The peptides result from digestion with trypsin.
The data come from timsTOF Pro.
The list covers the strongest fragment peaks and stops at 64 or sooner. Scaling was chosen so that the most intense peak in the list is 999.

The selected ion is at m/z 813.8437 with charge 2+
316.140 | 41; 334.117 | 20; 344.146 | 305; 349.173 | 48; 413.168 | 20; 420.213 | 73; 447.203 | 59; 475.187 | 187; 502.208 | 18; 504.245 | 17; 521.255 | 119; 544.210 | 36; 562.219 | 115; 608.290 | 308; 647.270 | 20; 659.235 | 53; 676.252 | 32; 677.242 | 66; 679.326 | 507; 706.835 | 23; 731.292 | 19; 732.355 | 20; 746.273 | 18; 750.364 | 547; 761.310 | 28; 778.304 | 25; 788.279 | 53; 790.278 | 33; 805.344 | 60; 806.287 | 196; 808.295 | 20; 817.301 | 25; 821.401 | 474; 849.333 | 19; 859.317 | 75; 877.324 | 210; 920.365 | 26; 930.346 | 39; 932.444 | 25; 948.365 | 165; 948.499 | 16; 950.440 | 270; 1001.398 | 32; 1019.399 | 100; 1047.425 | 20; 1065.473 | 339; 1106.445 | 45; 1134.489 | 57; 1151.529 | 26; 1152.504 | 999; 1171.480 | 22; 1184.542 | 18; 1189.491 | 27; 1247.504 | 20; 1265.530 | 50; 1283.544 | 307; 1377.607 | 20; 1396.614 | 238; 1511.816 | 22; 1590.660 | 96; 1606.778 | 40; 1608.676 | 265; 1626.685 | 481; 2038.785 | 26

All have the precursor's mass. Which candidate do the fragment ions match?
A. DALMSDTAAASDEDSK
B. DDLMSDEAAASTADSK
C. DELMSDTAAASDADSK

Select B (DDLMSDEAAASTADSK). Matched b and y ions by option: 3 for A, 21 for B and 2 for C.

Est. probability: 0.99
Fragment matches: 349.173 -> y3, 420.213 -> y4, 521.255 -> y5, 608.290 -> y6, 679.326 -> y7, 750.364 -> y8, 821.401 -> y9, 950.440 -> y10, 1065.473 -> y11, 1152.504 -> y12, 1283.544 -> y13, 1396.614 -> y14, 344.146 -> b3, 475.187 -> b4, 562.219 -> b5, 677.242 -> b6, 806.287 -> b7, 877.324 -> b8, 948.365 -> b9, 1019.399 -> b10, 1106.445 -> b11, 732.355 -> y8-H2O, 932.444 -> y10-H2O, 1134.489 -> y12-H2O, 1265.530 -> y13-H2O, 544.210 -> b5-H2O, 659.235 -> b6-H2O, 788.279 -> b7-H2O, 859.317 -> b8-H2O, 930.346 -> b9-H2O, 1001.398 -> b10-H2O, 849.333 -> a8, 920.365 -> a9, 1626.685 -> parent